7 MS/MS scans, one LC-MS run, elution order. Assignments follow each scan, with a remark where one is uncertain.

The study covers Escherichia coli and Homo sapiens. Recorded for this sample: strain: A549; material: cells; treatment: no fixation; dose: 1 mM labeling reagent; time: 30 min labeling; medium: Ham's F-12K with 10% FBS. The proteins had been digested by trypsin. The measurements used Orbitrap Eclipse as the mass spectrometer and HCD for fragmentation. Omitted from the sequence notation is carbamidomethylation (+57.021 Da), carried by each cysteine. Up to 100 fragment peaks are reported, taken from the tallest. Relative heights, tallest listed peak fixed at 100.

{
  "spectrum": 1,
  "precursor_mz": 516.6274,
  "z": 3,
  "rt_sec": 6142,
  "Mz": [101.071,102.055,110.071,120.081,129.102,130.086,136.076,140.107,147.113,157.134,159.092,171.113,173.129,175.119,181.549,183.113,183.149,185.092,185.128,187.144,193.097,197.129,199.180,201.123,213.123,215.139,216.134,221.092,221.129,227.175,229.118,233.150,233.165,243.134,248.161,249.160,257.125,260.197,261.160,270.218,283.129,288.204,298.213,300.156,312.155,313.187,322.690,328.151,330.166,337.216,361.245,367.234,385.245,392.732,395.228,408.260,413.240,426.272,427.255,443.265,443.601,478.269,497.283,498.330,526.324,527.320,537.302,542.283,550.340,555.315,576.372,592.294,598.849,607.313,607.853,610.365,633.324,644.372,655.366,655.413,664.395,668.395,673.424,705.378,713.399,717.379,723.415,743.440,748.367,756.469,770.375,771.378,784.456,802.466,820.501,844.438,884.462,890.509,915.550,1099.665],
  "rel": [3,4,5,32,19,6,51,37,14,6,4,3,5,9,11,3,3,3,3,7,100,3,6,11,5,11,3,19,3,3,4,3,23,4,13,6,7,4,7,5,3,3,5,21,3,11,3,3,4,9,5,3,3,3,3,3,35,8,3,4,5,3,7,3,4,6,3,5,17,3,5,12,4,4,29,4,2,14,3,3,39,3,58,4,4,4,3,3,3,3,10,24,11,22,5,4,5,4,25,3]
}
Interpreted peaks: 147.113 y1+ +K, 248.161 y2+ +T, 361.245 y3+ +I, 576.372 y5+ +SK, 673.424 y6+ +P, 337.216 y6++, 802.466 y7+ +E, 915.550 y8+ +L, 1099.665 y9+ +K[Propionyl], 550.340 y9++, 607.853 y10++ +D, 664.395 y11++ +L, 443.265 y11+++, 221.092 b2+ +GY, 633.324 b5+ +LDK[Propionyl], 129.102 y1-H2O+, 130.086 y1-NH3+, 655.413 y6-H2O+, 784.456 y7-H2O+, 392.732 y7-H2O++, 598.849 y10-H2O++, 193.097 a2+, 185.092 internal PS, 187.144 internal IT-CO, 197.129 internal IT-H2O, 201.123 internal LD-CO, 215.139 internal IT, 216.134 internal SK, 229.118 internal LD, 243.134 internal LE, 270.218 internal K[Propionyl]L-CO, 298.213 internal K[Propionyl]L, 300.156 internal DK[Propionyl], 313.187 internal PSK, 413.240 internal LDK[Propionyl], 426.272 internal PSKI, 427.255 internal K[Propionyl]LE, 526.324 internal LDK[Propionyl]L, 527.320 internal PSKIT, 542.283 internal DK[Propionyl]LE, 102.055 immonium E, 136.076 immonium Y, 443.601 y11+++ iso1
Shortlist:
1. GYLDK[Propionyl]LEPSKITK [0.90]

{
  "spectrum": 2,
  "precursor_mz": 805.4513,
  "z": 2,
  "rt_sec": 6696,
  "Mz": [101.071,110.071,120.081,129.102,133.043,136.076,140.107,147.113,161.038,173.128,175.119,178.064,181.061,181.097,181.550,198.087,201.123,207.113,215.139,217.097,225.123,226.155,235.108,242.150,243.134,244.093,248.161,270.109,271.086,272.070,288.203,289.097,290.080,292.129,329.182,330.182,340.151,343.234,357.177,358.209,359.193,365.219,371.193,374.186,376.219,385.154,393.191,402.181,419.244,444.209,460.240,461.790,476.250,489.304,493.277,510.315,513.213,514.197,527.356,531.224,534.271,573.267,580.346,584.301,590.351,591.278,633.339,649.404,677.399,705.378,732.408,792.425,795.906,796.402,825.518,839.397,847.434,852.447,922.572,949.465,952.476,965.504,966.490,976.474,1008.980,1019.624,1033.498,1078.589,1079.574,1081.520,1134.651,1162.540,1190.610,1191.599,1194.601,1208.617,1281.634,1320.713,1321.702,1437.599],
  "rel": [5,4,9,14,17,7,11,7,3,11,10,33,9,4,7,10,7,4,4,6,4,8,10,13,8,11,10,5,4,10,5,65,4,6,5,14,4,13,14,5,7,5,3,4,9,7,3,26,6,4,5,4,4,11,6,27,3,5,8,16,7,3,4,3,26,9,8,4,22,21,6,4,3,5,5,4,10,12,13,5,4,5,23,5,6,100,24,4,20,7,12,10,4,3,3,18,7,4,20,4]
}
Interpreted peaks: 343.234 y3+ +PKV, 527.356 y4+ +K[Propionyl], 825.518 y6+ +NK[Propionyl], 922.572 y7+ +P, 461.790 y7++, 1019.624 y8+ +P, 510.315 y8++, 1134.651 y9+ +D, 235.108 b2+ +FS, 476.250 b4+ +LQ, 591.278 b5+ +D, 217.097 b2-H2O+, 330.182 b3-H2O+, 573.267 b5-H2O+, 207.113 a2+, 329.182 internal SLQ, 357.177 internal LQD, 444.209 internal SLQD, 493.277 internal PPNK[Propionyl], 580.346 internal PNK[Propionyl]K[Propionyl], 677.399 internal PPNK[Propionyl]K[Propionyl], 101.071 immonium Q, 120.081 immonium F
Shortlist:
1. FSLQDPPNK[Propionyl]K[Propionyl]PKV [0.85]
2. none of these [0.15]

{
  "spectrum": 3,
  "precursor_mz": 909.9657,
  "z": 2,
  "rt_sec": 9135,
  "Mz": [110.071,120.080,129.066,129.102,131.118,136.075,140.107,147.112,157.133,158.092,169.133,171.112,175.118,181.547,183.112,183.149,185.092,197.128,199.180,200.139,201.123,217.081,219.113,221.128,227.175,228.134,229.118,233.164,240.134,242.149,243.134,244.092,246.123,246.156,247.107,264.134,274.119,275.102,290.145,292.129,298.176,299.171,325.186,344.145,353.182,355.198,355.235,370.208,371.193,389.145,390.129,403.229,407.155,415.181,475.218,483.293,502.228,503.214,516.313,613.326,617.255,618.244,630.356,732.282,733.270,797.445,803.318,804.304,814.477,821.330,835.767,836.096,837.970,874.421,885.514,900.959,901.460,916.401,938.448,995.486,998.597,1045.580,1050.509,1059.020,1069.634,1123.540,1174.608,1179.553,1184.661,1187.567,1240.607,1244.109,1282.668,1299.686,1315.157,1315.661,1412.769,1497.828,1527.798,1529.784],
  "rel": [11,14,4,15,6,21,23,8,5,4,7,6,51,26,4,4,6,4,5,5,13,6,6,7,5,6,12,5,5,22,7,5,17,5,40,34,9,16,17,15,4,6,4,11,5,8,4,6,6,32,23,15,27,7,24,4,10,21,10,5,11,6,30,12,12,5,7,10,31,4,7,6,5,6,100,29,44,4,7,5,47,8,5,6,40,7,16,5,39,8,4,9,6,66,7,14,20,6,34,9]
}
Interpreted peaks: 175.118 y1+ +R, 290.145 y2+ +D, 403.229 y3+ +I, 516.313 y4+ +L, 630.356 y5+ +N, 814.477 y6+ +K[Propionyl], 885.514 y7+ +A, 998.597 y8+ +I, 1069.634 y9+ +A, 1184.661 y10+ +D, 1299.686 y11+ +D, 1412.769 y12+ +I, 1527.798 y13+ +D, 292.129 b2+ +QY, 407.155 b3+ +D, 821.330 b7+, 1529.784 b13+, 158.092 y1-NH3+, 613.326 y5-NH3+, 797.445 y6-NH3+, 1282.668 y11-NH3+, 274.119 b2-H2O+, 275.102 b2-NH3+, 389.145 b3-H2O+, 390.129 b3-NH3+, 502.228 b4-H2O+, 503.214 b4-NH3+, 617.255 b5-H2O+, 618.244 b5-NH3+, 732.282 b6-H2O+, 733.270 b6-NH3+, 803.318 b7-H2O+, 804.304 b7-NH3+, 916.401 b8-H2O+, 264.134 a2+, 900.959 p-H2O++, 199.180 internal LI-CO, 200.139 internal NL-CO, 201.123 internal DI-CO, 227.175 internal LI, 228.134 internal NL, 229.118 internal DI, 299.171 internal K[Propionyl]N, 344.145 internal DID, 370.208 internal AK[Propionyl]N, 371.193 internal DAIA, 415.181 internal IDDA, 483.293 internal IAK[Propionyl]N, 136.075 immonium Y, 901.460 p-H2O++ iso1
Shortlist:
1. QYDIDDAIAK[Propionyl]NLIDR [0.90]

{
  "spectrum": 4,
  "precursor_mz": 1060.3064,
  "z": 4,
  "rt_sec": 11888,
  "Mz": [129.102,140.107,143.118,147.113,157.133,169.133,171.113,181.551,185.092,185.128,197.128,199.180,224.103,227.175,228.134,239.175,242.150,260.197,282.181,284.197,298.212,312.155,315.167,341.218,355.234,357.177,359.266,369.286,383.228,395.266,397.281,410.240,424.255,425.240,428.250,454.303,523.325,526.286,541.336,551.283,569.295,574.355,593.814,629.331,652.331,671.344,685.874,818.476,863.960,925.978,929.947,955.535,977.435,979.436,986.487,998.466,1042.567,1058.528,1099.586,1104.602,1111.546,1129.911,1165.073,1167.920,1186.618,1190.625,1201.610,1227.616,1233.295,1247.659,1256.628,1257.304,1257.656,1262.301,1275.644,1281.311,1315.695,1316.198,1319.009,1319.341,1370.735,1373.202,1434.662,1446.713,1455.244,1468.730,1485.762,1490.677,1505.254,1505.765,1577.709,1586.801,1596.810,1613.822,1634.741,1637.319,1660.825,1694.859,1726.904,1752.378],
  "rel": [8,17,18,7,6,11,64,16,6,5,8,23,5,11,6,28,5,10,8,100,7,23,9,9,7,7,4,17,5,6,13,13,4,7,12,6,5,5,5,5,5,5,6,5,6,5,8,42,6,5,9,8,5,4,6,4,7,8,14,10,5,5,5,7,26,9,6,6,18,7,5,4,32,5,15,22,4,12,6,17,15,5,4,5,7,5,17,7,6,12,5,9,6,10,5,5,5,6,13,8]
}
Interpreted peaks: 147.113 y1+ +K, 260.197 y2+ +L, 359.266 y3+ +V, 574.355 y5+ +SQ, 818.476 y7+ +PF, 955.535 y8+ +H, 1042.567 y9+ +S, 1099.586 y10+ +G, 1186.618 y11+ +S, 593.814 y11++, 1257.656 y12+ +A, 629.331 y12++, 1370.735 y13+ +I, 685.874 y13++, 1485.762 y14+ +D, 1613.822 y15+ +Q, 1726.904 y16+ +L, 863.960 y16++, 1104.602 y20++, 1190.625 y22++ +GD, 1315.695 y24++ +HL, 1373.202 y25++ +D, 1505.254 y27++ +TY, 1586.801 y28++ +Y, 1637.319 y29++ +T, 1167.920 y31+++ +DL, 1233.295 y33+++ +PV, 1262.301 y34+++ +S, 1281.311 y35+++ +G, 1319.009 y36+++ +I, 171.113 b2+ +VA, 284.197 b3+ +L, 397.281 b4+ +I, 454.303 b5+ +G, 541.336 b6+ +S, 129.102 y1-H2O+, 1468.730 y14-NH3+, 1596.810 y15-NH3+, 523.325 b6-H2O+, 143.118 a2+, 369.286 a4+, 157.133 internal AL-CO, 169.133 internal PV-CO, 185.092 internal SP, 185.128 internal AL, 197.128 internal PV, 199.180 internal LI-CO, 227.175 internal LI, 228.134 internal QV, 242.150 internal LQ, 282.181 internal PK[Propionyl], 298.212 internal K[Propionyl]I, 312.155 internal PVD, 315.167 internal SQV, 341.218 internal QVL, 355.234 internal ILQ, 357.177 internal LQD, 395.266 internal PK[Propionyl]I, 425.240 internal PVDL, 428.250 internal SQVL, 526.286 internal PVDLT, 1316.198 y24++ iso1, 1319.341 y36+++ iso1, 1505.765 y27++ iso1
Shortlist:
1. VALIGSPVDLTYTYDHLGDSPK[Propionyl]ILQDIASGSHPFSQVLK [0.90]

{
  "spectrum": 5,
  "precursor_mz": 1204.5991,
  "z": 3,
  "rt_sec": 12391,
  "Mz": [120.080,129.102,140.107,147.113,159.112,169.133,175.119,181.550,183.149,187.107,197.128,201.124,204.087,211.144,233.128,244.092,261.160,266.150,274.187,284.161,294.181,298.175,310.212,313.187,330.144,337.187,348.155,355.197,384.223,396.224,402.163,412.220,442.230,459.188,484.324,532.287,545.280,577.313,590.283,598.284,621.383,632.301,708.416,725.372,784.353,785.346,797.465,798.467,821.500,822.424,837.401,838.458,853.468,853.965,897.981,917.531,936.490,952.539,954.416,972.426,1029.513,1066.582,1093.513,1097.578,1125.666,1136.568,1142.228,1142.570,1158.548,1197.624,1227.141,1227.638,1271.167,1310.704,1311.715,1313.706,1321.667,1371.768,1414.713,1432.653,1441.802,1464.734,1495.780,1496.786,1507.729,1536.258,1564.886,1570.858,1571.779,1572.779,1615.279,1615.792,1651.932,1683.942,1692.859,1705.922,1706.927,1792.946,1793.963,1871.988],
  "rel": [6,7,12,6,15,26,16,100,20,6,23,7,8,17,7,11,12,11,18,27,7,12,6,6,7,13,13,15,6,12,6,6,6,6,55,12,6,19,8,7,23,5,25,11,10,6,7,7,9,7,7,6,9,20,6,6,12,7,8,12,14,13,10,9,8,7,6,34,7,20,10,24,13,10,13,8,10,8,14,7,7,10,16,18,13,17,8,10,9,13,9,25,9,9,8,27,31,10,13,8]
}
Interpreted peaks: 175.119 y1+ +R, 484.324 y4+ +PVI, 621.383 y5+ +H, 708.416 y6+ +S, 821.500 y7+ +L, 952.539 y8+ +M, 1066.582 y9+ +N, 1197.624 y10+ +M, 1310.704 y11+ +L, 1496.786 y13+ +GQ[Deamidated], 1706.927 y15+ +PL, 853.965 y15++, 1793.963 y16+ +S, 1097.578 y20++, 1227.638 y22++ +PY, 1271.167 y23++ +S, 1321.667 y24++ +T, 1414.713 y26++ +GE, 1507.729 y28++ +GE, 1536.258 y29++ +G, 1571.779 y30++ +A, 1615.279 y31++ +S, 1142.570 y33+++ +PV, 187.107 b2+ +SV, 284.161 b3+ +P, 1158.548 b13+, 266.150 b3-H2O+, 159.112 a2+, 244.092 internal GGE, 298.175 internal SPL, 310.212 internal PVI, 330.144 internal SPY-H2O, 348.155 internal SPY, 355.197 internal PVSA, 412.220 internal PVSAG, 590.283 internal PYSLE, 1311.715 y11+ iso1, 1615.792 y31++ iso1
Shortlist:
1. SVPVSAGGEGETSPYSLEASPLGQ[Deamidated]LMNMLSHPVIR [0.35]
2. none of these [0.65]

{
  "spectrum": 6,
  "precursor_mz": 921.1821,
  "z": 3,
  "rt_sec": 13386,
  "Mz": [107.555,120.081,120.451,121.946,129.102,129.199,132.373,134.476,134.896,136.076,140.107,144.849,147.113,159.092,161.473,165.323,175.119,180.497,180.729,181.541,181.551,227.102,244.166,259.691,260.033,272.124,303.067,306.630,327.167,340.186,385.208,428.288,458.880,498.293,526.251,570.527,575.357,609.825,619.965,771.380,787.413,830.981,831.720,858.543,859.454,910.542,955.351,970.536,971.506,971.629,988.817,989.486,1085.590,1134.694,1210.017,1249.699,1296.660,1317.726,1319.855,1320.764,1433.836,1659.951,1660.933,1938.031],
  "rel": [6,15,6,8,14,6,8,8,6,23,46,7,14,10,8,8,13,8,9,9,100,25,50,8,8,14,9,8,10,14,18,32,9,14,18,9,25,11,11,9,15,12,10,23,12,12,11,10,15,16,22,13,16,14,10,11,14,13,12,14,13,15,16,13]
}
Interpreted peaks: 147.113 y1+ +K, 244.166 y2+ +P, 428.288 y3+ +K[Propionyl], 575.357 y4+ +F, 858.543 y6+ +K[Propionyl]V, 971.629 y7+ +I, 1134.694 y8+ +Y, 1320.764 y10+ +AD, 1433.836 y11+ +L, 1659.951 y13+ +PE, 129.102 y1-H2O+, 272.124 b3-H2O+, 385.208 b4-H2O+, 498.293 b5-H2O+, 971.506 b10-H2O+, 1085.590 b20-NH3++, 340.186 internal IPE, 526.251 internal PELAD, 120.081 immonium F, 136.076 immonium Y
Shortlist:
1. TSTILGDITSIPELADYIK[Propionyl]VFK[Propionyl]PK [0.40]
2. none of these [0.60]

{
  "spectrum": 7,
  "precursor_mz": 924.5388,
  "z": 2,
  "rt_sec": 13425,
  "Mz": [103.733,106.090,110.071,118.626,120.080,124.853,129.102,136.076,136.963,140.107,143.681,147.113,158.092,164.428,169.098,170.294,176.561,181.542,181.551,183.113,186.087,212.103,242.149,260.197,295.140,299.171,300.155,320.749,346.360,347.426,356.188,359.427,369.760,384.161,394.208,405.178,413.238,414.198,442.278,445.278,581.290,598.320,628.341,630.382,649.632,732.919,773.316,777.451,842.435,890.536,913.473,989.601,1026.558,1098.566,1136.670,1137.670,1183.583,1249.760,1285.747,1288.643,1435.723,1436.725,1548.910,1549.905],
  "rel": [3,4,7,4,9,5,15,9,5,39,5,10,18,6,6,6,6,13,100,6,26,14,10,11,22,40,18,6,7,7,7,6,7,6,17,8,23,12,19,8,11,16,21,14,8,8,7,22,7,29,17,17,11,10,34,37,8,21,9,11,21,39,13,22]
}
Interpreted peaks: 147.113 y1+ +K, 260.197 y2+ +L, 630.382 y6+, 777.451 y7+ +F, 890.536 y8+ +L, 989.601 y9+ +V, 1136.670 y10+ +F, 1249.760 y11+ +L, 1548.910 y13+ +DK[Propionyl], 186.087 b2+ +NA, 299.171 b3+ +I, 414.198 b4+ +D, 598.320 b5+ +K[Propionyl], 129.102 y1-H2O+, 581.290 b5-NH3+, 158.092 a2+, 300.155 internal AID, 405.178 internal FGAE, 413.238 internal IDK[Propionyl], 445.278 internal K[Propionyl]LF, 120.080 immonium F, 1137.670 y10+ iso1, 1549.905 y13+ iso1
Shortlist:
1. NAIDK[Propionyl]LFVLFGAEILK via the M+1 peak [0.90]